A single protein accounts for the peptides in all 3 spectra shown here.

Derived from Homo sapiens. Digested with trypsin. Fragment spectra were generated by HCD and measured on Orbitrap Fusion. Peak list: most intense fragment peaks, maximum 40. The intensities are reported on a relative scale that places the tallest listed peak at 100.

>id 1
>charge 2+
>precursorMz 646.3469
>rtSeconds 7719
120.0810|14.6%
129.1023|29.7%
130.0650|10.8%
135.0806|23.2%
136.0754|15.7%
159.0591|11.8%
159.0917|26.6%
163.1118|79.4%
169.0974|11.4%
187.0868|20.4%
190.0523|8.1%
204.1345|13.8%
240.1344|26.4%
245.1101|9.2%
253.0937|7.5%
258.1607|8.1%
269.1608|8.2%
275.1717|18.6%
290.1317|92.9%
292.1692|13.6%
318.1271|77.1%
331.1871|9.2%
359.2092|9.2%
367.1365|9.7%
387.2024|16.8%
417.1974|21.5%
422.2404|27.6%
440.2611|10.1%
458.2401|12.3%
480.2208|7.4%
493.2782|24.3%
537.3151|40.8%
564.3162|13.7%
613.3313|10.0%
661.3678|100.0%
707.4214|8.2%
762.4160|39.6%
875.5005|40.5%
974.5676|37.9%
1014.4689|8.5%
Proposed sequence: MWVLTPAAFAGK (prob. 99%)
Fragment assignments:
204.1345: y2+ +GK
275.1717: y3+ +A
422.2404: y4+ +F
493.2782: y5+ +A
564.3162: y6+ +A
661.3678: y7+ +P
331.1871: y7++
762.4160: y8+ +T
875.5005: y9+ +L
974.5676: y10+ +V
318.1271: b2+ +MW
417.1974: b3+ +V
129.1023: y1-H2O+
290.1317: a2+
169.0974: int. PA
240.1344: int. PAA
387.2024: int. PAAF
458.2401: int. PAAFA
120.0810: imm F
159.0917: imm W
Another precursor seems to contribute: DNHLLGTFDLTGIPPAPR/3 at m/z 645.34, with b3+ 367.1365, y4+ 440.2611, b4+ 480.2208, y5+ 537.3151, y7+ 707.4214

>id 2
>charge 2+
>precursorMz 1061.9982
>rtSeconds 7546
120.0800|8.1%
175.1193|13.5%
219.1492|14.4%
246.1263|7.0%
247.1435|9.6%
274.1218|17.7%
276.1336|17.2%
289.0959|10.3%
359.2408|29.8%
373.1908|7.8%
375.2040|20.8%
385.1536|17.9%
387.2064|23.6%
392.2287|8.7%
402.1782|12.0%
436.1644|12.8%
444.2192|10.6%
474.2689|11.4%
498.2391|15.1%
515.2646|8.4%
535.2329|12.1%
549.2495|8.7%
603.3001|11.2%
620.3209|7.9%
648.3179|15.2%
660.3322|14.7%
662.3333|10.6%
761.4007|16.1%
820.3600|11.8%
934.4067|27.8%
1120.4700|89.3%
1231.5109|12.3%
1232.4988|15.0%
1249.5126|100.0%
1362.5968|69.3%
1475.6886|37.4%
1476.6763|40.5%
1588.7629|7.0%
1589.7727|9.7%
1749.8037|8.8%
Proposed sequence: VFQC(cam)LLIEGENC(cam)GEDALR (prob. 99%)
Fragment assignments:
175.1193: y1+ +R
359.2408: y3+ +AL
474.2689: y4+ +D
660.3322: y6+ +GE
820.3600: y7+ +C(cam)
934.4067: y8+ +N
1120.4700: y10+ +GE
1249.5126: y11+ +E
1362.5968: y12+ +I
1475.6886: y13+ +L
1588.7629: y14+ +L
247.1435: b2+ +VF
375.2040: b3+ +Q
535.2329: b4+ +C(cam)
648.3179: b5+ +L
761.4007: b6+ +L
1231.5109: y11-H2O+
219.1492: a2+
620.3209: a5+
246.1263: int. C(cam)L-CO
274.1218: int. C(cam)L
276.1336: int. FQ
289.0959: int. QC(cam)
387.2064: int. C(cam)LL
402.1782: int. QC(cam)L
436.1644: int. FQC(cam)
515.2646: int. QC(cam)LL
549.2495: int. FQC(cam)L
120.0800: imm F
1589.7727: y14+ isotope

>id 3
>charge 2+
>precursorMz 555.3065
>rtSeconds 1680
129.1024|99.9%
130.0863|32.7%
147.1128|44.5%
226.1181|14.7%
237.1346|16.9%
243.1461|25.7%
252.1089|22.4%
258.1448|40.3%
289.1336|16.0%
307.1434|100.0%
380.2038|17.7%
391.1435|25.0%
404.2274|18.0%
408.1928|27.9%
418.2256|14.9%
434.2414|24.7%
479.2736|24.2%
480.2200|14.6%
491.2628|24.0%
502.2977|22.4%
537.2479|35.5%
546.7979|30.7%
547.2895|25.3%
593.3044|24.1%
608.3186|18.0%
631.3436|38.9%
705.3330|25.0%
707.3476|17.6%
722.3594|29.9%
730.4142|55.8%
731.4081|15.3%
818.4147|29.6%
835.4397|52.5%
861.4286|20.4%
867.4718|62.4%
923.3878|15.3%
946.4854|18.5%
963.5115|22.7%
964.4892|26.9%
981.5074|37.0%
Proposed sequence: KNHVENLQK (prob. 99%)
Fragment assignments:
147.1128: y1+ +K
502.2977: y4+ +NLQ
631.3436: y5+ +E
730.4142: y6+ +V
867.4718: y7+ +H
434.2414: y7++
981.5074: y8+ +N
491.2628: y8++
243.1461: b2+ +KN
380.2038: b3+ +H
479.2736: b4+ +V
608.3186: b5+ +E
722.3594: b6+ +N
835.4397: b7+ +L
418.2256: b7++
963.5115: b8+ +Q
129.1024: y1-H2O+
130.0863: y1-NH3+
258.1448: y2-NH3+
964.4892: y8-NH3+
226.1181: b2-NH3+
705.3330: b6-NH3+
818.4147: b7-NH3+
946.4854: b8-NH3+
546.7979: p-NH3++
237.1346: int. HV
252.1089: int. NH
480.2200: int. NHVE

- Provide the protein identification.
  S-adenosylmethionine-dependent nucleotide dehydratase RSAD2 (RSAD2, Q8WXG1).

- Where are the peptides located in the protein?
  MWVLTPAAFAGK (1-12), KNHVENLQK (198-206), VFQCLLIEGENCGEDALR (247-264).

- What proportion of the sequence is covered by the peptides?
  Coverage = 39/361 residues = 11%.